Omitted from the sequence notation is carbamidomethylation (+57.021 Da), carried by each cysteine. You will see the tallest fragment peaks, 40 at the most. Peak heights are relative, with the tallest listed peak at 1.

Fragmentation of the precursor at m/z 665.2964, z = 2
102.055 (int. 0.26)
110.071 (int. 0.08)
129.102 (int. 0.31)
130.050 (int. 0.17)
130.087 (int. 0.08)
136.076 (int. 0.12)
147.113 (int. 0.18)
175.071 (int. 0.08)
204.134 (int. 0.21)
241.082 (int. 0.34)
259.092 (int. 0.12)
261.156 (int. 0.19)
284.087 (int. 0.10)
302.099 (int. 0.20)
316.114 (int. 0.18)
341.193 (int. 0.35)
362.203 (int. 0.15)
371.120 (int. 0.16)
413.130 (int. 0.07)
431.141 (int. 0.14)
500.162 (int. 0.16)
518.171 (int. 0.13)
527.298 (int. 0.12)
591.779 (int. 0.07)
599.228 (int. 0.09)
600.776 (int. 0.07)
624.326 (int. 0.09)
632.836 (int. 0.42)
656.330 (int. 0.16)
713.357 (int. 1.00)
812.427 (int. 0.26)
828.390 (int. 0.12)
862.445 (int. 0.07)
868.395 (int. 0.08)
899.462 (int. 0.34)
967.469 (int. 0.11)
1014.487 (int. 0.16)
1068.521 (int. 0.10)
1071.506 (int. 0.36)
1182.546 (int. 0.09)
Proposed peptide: [Acetyl]-SEGDSVGESVHGK
Match confidence: secure, 99%
PTMs: acetylation on the N-terminus | Chemical formula: C53H84N16O24 | Calculated monoisotopic mass: 1328.5844 Da | Mass error: -4.7 ppm | Matched intensity: 77% | Bond coverage: 11 of 12 | Neutral mass: 1328.578 Da
Fragment ions: 102.055 = a1, 110.071 = imm H, 129.102 = y1-H2O, 130.050 = b1, 130.087 = y1-NH3, 147.113 = y1, 204.134 = y2, 241.082 = b2-H2O, 259.092 = b2, 284.087 = EGD-H2O internal, 302.099 = EGD internal, 316.114 = b3, 341.193 = y3, 413.130 = b4-H2O, 431.141 = b4, 500.162 = b5-H2O, 518.171 = b5, 527.298 = y5, 599.228 = b6-H2O, 600.776 = y12(2+), 656.330 = y6, 713.357 = y7, 812.427 = y8, 899.462 = y9, 1014.487 = y10, 1071.506 = y11, 1182.546 = y12-H2O

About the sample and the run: Material from Homo sapiens was analysed. Enzyme: trypsin. Fragmentation technique: HCD.